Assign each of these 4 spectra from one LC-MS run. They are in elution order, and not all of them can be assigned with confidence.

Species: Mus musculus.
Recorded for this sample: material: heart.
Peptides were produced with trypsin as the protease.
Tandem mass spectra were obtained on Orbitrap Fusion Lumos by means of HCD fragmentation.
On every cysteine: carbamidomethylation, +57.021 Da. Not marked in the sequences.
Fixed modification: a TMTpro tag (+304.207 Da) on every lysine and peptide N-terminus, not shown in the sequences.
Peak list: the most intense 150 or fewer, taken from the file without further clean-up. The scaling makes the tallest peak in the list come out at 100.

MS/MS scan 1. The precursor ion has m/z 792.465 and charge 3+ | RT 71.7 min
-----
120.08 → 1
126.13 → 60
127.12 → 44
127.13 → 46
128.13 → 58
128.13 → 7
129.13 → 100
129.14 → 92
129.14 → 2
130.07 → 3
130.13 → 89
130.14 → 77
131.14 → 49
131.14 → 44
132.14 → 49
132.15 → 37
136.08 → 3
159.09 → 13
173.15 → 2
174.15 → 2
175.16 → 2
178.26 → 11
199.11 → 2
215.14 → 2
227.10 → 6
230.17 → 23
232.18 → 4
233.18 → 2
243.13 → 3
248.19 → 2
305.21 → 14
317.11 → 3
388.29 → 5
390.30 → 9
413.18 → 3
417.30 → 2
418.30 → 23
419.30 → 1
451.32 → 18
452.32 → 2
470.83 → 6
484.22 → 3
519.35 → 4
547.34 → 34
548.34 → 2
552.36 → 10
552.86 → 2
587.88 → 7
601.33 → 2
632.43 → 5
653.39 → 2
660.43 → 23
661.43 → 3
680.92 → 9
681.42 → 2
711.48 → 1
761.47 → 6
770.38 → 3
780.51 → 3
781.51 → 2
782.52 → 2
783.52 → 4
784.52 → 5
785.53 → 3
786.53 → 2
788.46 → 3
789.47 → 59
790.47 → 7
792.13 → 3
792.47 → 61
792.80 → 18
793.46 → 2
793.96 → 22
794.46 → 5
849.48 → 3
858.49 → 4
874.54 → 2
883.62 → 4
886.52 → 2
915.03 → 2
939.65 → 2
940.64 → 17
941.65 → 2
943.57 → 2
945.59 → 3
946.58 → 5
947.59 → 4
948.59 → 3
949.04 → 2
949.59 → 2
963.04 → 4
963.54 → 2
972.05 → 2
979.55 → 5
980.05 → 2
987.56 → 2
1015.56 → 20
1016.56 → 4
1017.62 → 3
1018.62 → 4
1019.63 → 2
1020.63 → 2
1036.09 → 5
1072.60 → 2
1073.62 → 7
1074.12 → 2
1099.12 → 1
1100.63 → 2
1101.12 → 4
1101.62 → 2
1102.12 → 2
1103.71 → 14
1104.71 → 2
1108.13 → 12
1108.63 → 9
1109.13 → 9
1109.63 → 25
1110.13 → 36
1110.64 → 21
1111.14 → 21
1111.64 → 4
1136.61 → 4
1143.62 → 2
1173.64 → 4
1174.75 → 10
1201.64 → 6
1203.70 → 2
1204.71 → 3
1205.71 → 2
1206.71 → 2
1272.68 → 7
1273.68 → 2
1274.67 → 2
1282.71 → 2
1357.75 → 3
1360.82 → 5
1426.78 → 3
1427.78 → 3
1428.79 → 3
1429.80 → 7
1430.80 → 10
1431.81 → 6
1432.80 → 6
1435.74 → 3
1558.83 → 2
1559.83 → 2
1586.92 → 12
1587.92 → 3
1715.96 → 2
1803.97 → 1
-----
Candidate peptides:
#1 LEIEPEWAYGKK, near certain, 99%
Modifications: only the fixed ones
Residues whose order the peaks leave open: none
Fragment annotation: 126.13: reporter ion, 127.12: reporter ion, 127.13: reporter ion, 128.13: reporter ion, 128.13: reporter ion, 129.13: reporter ion, 129.14: reporter ion, 129.14: reporter ion, 130.13: reporter ion, 130.14: reporter ion, 131.14: reporter ion, 131.14: reporter ion, 132.14: reporter ion, 132.15: reporter ion, 136.08: Imm-Y, 159.09: Imm-W, 199.11: int. EP-CO, 215.14: int. EI-CO, 227.10: int. EP, 243.13: int. EI, 305.21: intact tag, 390.30: a1, 413.18: int. PEW, 418.30: b1, 419.30: b1 isotope, 451.32: y1, 452.32: y1 isotope, 470.83: y3 2+, 484.22: int. PEWA, 519.35: a2, 547.34: b2, 548.34: b2 isotope, 552.36: y4 2+, 552.86: y4 2+ isotope, 587.88: y5 2+, 632.43: a3, 653.39: int. YGK, 660.43: b3, 661.43: b3 isotope, 680.92: y6 2+, 681.42: y6 2+ isotope, 761.47: a4, 789.47: b4, 790.47: b4 isotope, 792.47: parent 3+, 792.80: parent 3+ isotope, 849.48: y9-H2O 2+, 858.49: y9 2+, 883.62: y2, 886.52: b5, 915.03: y10 2+, 940.64: y3, 941.65: y3 isotope, 963.04: b11 2+, 963.54: b11 2+ isotope, 979.55: y11 2+, 980.05: y11 2+ isotope, 987.56: a6, 1015.56: b6, 1016.56: b6 isotope, 1103.71: y4, 1104.71: y4 isotope, 1174.75: y5, 1201.64: b7, 1272.68: b8, 1273.68: b8 isotope, 1360.82: y6, 1435.74: b9, 1586.92: y8, 1587.92: y8 isotope, 1715.96: y9

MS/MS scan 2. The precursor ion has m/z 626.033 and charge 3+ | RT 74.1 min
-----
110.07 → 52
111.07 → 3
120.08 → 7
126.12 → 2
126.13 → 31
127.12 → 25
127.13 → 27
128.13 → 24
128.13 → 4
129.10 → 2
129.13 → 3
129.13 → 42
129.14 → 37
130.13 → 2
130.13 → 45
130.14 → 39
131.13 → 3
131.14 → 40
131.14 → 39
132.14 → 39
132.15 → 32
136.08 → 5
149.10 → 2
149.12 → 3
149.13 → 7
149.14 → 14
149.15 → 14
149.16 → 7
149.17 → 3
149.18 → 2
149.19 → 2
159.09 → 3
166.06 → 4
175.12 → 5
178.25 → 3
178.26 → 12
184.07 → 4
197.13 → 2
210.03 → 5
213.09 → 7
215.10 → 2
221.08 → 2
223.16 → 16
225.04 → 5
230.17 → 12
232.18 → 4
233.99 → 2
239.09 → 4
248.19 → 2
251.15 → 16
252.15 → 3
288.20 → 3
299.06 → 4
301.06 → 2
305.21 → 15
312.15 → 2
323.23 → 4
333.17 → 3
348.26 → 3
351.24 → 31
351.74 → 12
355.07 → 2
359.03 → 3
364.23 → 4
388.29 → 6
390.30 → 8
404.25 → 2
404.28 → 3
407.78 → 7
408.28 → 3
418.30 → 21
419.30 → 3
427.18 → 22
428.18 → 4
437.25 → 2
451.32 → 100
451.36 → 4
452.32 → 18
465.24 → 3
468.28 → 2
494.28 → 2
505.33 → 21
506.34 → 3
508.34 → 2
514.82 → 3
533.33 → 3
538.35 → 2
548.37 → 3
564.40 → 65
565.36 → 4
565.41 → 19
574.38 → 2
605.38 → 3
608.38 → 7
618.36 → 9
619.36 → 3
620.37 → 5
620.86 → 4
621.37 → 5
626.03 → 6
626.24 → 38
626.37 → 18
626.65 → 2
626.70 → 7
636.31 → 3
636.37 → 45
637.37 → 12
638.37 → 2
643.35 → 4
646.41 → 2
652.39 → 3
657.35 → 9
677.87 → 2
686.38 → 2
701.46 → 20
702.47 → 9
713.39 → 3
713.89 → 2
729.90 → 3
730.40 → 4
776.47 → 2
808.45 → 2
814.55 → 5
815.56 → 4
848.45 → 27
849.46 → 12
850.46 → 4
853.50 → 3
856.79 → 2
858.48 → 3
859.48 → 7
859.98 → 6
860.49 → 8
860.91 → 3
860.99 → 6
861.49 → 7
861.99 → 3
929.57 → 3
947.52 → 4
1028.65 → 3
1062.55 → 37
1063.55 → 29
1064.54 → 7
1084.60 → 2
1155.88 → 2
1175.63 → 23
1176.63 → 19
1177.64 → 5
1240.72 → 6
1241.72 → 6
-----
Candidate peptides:
#1 ISMPDVDLHIK, toss-up, 50%
#2 ISMPDVDLHLK, toss-up, 50%
Fragment annotation (best match): 110.07: Imm-H, 111.07: Imm-H isotope, 126.12: reporter ion, 126.13: reporter ion, 127.12: reporter ion, 127.13: reporter ion, 128.13: reporter ion, 128.13: reporter ion, 129.13: reporter ion, 129.13: reporter ion, 129.14: reporter ion, 130.13: reporter ion, 130.13: reporter ion, 130.14: reporter ion, 131.13: reporter ion, 131.14: reporter ion, 131.14: reporter ion, 132.14: reporter ion, 132.15: reporter ion, 213.09: int. PD, 215.10: int. DV, 223.16: int. LH-CO, 251.15: int. LH, 252.15: int. LH isotope, 305.21: intact tag, 312.15: int. PDV, 351.24: y3 2+, 351.74: y3 2+ isotope, 364.23: int. LHI, 390.30: a1, 407.78: y4 2+, 408.28: y4 2+ isotope, 418.30: b1, 419.30: b1 isotope, 427.18: int. PDVD, 428.18: int. PDVD isotope, 451.32: y1, 452.32: y1 isotope, 465.24: int. VDLH, 505.33: b2, 506.34: b2 isotope, 514.82: y6 2+, 564.40: y2, 565.41: y2 isotope, 608.38: a3, 618.36: b3-H2O, 619.36: b3-H2O isotope, 626.03: parent 3+, 636.37: b3, 637.37: b3 isotope, 638.37: b3 2nd isotope, 677.87: y9-NH3 2+, 686.38: y9 2+, 701.46: y3, 702.47: y3 isotope, 713.39: b10 2+, 713.89: b10 2+ isotope, 729.90: y10 2+, 730.40: y10 2+ isotope, 814.55: y4, 815.56: y4 isotope, 848.45: b5, 849.46: b5 isotope, 850.46: b5 2nd isotope, 929.57: y5, 947.52: b6, 1028.65: y6, 1062.55: b7, 1063.55: b7 isotope, 1175.63: b8, 1176.63: b8 isotope, 1177.64: b8 2nd isotope, 1240.72: y8, 1241.72: y8 isotope

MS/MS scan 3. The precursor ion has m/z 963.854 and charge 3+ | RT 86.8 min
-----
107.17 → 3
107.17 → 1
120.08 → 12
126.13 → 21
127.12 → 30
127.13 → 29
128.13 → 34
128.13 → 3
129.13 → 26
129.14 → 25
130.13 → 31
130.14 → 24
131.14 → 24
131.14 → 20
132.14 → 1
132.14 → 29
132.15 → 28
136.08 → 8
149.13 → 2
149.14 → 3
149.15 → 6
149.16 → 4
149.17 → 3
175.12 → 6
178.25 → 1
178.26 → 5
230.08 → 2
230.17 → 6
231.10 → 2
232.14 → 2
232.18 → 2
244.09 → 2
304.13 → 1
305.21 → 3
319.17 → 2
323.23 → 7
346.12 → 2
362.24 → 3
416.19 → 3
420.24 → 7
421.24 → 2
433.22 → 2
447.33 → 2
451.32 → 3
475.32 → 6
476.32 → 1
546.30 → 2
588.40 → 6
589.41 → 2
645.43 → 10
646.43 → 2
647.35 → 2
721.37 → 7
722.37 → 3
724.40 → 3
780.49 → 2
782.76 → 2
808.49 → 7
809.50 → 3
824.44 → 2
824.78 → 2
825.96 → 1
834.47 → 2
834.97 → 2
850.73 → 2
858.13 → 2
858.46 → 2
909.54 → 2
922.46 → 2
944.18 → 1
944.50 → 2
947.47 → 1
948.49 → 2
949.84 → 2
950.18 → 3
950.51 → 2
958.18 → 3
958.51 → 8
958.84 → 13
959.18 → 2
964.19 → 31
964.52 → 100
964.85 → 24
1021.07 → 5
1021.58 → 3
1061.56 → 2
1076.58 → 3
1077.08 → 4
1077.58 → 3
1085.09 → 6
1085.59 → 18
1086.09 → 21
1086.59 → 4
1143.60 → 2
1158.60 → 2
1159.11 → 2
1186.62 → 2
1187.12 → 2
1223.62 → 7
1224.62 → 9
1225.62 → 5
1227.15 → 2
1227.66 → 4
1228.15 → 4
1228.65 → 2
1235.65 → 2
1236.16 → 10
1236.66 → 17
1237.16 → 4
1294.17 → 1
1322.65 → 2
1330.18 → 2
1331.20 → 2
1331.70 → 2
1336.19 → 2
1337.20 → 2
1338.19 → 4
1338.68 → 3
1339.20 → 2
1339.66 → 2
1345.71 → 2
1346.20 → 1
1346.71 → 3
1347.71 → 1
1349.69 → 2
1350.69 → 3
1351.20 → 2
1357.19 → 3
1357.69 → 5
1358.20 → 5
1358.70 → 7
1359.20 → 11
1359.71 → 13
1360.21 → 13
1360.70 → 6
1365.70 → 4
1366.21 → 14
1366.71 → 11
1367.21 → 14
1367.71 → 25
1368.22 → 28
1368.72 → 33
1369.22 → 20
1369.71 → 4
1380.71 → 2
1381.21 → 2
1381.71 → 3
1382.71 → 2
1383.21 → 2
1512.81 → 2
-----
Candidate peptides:
#1 DVSDEKLRDYIWNTLNSGR, near certain, 99%
Modifications: only the fixed ones
Residues whose order the peaks leave open: V2-D4, E5-D9, Y10-I11, W12-N13
Fragment annotation: 126.13: reporter ion, 127.12: reporter ion, 127.13: reporter ion, 128.13: reporter ion, 128.13: reporter ion, 129.13: reporter ion, 129.14: reporter ion, 130.13: reporter ion, 130.14: reporter ion, 131.14: reporter ion, 131.14: reporter ion, 132.14: reporter ion, 132.14: reporter ion, 132.15: reporter ion, 136.08: Imm-Y, 175.12: y1, 232.14: y2, 305.21: intact tag, 319.17: y3, 416.19: y4-NH3, 420.24: b1, 421.24: b1 isotope, 433.22: y4, 546.30: y5, 647.35: y6, 721.37: b4, 722.37: b4 isotope, 947.47: y8, 958.18: parent-NH3 3+, 958.51: parent-NH3 3+ isotope, 958.84: parent-NH3 3+ 2nd isotope, 959.18: parent-NH3 3+ 3rd isotope, 1076.58: y15-NH3 2+, 1077.08: y15-NH3 2+ isotope, 1077.58: y15-NH3 2+ 2nd isotope, 1085.09: y15 2+, 1223.62: y10, 1224.62: y10 isotope, 1225.62: y10 2nd isotope, 1227.15: y18-NH3 2+, 1235.65: y18 2+

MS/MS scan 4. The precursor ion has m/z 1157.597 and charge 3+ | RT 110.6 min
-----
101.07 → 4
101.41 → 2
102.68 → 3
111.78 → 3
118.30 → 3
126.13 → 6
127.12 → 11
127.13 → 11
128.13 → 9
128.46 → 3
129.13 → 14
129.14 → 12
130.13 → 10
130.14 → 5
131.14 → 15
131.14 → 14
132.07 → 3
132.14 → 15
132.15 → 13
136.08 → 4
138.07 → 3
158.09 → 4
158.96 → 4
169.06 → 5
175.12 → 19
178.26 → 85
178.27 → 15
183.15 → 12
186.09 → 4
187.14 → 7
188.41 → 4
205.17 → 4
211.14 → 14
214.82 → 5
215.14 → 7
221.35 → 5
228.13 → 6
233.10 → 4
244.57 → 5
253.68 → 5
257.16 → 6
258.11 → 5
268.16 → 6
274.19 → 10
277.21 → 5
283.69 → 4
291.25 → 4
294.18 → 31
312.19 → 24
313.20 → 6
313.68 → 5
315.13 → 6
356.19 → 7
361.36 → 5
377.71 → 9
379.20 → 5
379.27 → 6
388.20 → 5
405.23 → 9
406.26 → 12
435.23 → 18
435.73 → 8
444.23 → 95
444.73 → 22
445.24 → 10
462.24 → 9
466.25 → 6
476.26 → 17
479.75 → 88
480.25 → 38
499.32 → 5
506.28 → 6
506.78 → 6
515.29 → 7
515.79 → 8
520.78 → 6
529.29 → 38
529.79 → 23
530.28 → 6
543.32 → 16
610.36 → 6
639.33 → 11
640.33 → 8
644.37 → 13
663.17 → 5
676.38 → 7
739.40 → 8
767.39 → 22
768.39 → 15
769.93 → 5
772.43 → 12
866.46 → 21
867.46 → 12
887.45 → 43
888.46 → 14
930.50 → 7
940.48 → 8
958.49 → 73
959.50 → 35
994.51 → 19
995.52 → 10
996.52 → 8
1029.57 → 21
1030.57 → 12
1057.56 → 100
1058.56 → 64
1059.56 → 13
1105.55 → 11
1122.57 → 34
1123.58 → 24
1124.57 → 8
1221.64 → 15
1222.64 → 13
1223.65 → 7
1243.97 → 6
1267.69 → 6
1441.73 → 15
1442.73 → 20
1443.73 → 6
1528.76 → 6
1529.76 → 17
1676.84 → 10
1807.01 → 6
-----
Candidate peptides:
#1 THTQDAVPLTLGQEFSGYVQQVQYAMVR, near certain, 99%
Modifications: only the fixed ones
Residues whose order the peaks leave open: P8-L9, T10-G12, Q13-F15, G17-Y18
Fragment annotation: 101.07: Imm-Q, 126.13: reporter ion, 127.12: reporter ion, 127.13: reporter ion, 128.13: reporter ion, 129.13: reporter ion, 129.14: reporter ion, 130.13: reporter ion, 130.14: reporter ion, 131.14: reporter ion, 131.14: reporter ion, 132.14: reporter ion, 132.15: reporter ion, 136.08: Imm-Y, 158.09: y1-NH3, 175.12: y1, 183.15: int. PL-CO, 186.09: int. GQ, 187.14: int. LT-CO, 211.14: int. PL, 215.14: int. LT, 228.13: int. VQ, 257.16: y2-NH3, 258.11: int. QE, 268.16: int. AVP, 274.19: y2, 294.18: int. PLT-H2O, 312.19: int. PLT, 313.20: int. PLT isotope, 313.68: b3-H2O 2+, 315.13: int. QDA, 356.19: int. VQQ, 377.71: b4-H2O 2+, 388.20: y3-NH3, 405.23: y3, 406.26: b1, 435.23: b5-H2O 2+, 435.73: b5-H2O 2+ isotope, 444.23: b5 2+, 444.73: b5 2+ isotope, 445.24: b5 2+ 2nd isotope, 462.24: int. VQYA, 476.26: y4, 479.75: b6 2+, 480.25: b6 2+ isotope, 529.29: b7 2+, 529.79: b7 2+ isotope, 530.28: b7 2+ 2nd isotope, 543.32: b2, 610.36: int. PLTLGQ, 639.33: y5, 640.33: y5 isotope, 644.37: b3, 767.39: y6, 768.39: y6 isotope, 769.93: b12 2+, 772.43: b4, 866.46: y7, 867.46: y7 isotope, 887.45: b5, 888.46: b5 isotope, 930.50: a6, 940.48: b6-H2O, 958.49: b6, 959.50: b6 isotope, 994.51: y8, 995.52: y8 isotope, 996.52: y8 2nd isotope, 1029.57: a7, 1030.57: a7 isotope, 1057.56: b7, 1058.56: b7 isotope, 1059.56: b7 2nd isotope, 1105.55: y9-NH3, 1122.57: y9, 1123.58: y9 isotope, 1221.64: y10, 1222.64: y10 isotope, 1223.65: y10 2nd isotope, 1267.69: b9, 1441.73: y12, 1442.73: y12 isotope, 1443.73: y12 2nd isotope, 1528.76: y13